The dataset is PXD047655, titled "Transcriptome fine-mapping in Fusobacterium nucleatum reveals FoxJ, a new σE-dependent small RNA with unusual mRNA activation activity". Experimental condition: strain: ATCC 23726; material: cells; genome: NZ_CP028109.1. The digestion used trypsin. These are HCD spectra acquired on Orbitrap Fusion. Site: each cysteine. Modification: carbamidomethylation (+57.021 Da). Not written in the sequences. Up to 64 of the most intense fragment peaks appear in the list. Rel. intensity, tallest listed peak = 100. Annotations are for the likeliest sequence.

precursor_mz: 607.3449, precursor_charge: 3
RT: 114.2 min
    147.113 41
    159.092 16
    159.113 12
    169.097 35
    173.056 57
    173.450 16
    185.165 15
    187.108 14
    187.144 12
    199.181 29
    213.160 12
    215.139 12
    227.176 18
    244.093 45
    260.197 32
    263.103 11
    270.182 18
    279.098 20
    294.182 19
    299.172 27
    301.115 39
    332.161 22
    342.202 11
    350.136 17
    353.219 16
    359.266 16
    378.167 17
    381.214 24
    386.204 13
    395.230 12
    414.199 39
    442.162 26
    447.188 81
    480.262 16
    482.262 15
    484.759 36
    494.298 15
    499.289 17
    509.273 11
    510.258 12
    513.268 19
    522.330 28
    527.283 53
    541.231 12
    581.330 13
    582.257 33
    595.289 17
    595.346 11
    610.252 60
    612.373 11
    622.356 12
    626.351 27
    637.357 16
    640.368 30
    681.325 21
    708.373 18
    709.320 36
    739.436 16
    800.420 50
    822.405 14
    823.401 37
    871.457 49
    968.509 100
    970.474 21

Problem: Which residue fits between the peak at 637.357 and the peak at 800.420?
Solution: The separation is 163.063, consistent with tyrosine (Y) at residue mass 163.063.

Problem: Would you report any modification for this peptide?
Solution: No.

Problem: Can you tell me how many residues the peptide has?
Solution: 16 residues long.

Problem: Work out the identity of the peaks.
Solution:
- 147.113: y1
- 260.197: y2
- 359.266: y3
- 522.330: y4
- 637.357: y5
- 800.420: y6
- 871.457: y7
- 968.509: y8
- 484.759: y8++
- 227.176: b2
- 342.202: b3
- 527.283: b5
- 640.368: b6
- 739.436: b7
- 509.273: b5-H2O
- 510.258: b5-NH3
- 622.356: b6-H2O
- 199.181: a2
- 499.289: a5
- 612.373: a6
- 270.182: internal GLV
- 299.172: internal QGL
- 301.115: internal DQG
- 332.161: internal PAY
- 350.136: internal AYD
- 378.167: internal DYV
- 414.199: internal LDQG
- 442.162: internal YDY
- 447.188: internal PAYD
- 541.231: internal YDYV
- 610.252: internal PAYDY
- 709.320: internal PAYDYV

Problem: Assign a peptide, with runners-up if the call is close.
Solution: ILDQGLVLPAYDYVLK
Est. probability: 99%
Looks chimeric with: DGAFDIDWFK, charge 2, m/z 607.28; its peaks: b2 173.056, b3 244.093, y2 294.182, y3 480.262, y4 595.289, y5 708.373, y6 823.401, y7 970.474